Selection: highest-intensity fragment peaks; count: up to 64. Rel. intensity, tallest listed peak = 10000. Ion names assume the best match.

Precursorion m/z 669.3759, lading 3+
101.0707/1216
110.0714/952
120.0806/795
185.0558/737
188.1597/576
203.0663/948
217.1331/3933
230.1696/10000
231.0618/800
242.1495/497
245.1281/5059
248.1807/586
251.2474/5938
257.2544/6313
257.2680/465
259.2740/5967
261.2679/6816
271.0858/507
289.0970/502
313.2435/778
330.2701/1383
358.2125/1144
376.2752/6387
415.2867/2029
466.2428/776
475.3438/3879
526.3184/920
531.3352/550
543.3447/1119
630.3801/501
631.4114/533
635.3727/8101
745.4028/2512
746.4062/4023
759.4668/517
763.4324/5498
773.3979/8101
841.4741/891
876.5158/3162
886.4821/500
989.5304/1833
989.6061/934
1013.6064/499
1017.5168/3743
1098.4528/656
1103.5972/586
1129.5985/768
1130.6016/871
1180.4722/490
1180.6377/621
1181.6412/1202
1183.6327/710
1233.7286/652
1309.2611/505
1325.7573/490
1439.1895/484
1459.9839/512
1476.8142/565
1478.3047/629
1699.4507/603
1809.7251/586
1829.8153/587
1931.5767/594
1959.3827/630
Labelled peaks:
376.2752: y1
475.3438: y2
635.3727: y3
763.4324: y4
876.5158: y5
989.6061: y6
1233.7286: y8
231.0618: b2
773.3979: b5
1017.5168: b7
1130.6016: b8
746.4062: y4-NH3
203.0663: a2
745.4028: a5
989.5304: a7
358.2125: internal PFI
543.3447: internal QGK[+229.1629]
101.0707: Imm-Q
120.0806: Imm-F
230.1696: intact tag
Rank 1: DDQGK[+229.1629]PFILQC[+57.0215]VK[+229.1629]
Posterior probability: 0.99
Chemical formula: C84[13C]8H150N20[15N]2O25S
Mass error: -0.7 ppm
Matched intensity: 52%
Cleavages seen: 8 of 12
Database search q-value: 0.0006
Organism: Mytilus galloprovincialis
Precursor neutral mass: 2005.106 Da
Residues the ladder does not order: Q3-K5, P6-F7

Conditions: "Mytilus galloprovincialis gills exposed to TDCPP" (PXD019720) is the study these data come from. Species: Mytilus galloprovincialis. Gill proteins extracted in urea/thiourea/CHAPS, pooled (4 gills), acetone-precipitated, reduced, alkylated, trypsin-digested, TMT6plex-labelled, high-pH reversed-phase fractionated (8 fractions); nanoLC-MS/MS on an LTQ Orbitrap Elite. The sample: run type: fraction series; material: gills; mixed conditions: control, solvent control (acetone) and TDCPP 10 µg/L at 7 and 28 days; extract: high pH reversed-phase peptide fraction; fraction: fraction 5. Cleavage enzyme: trypsin. MS/MS acquired on LTQ Orbitrap Elite.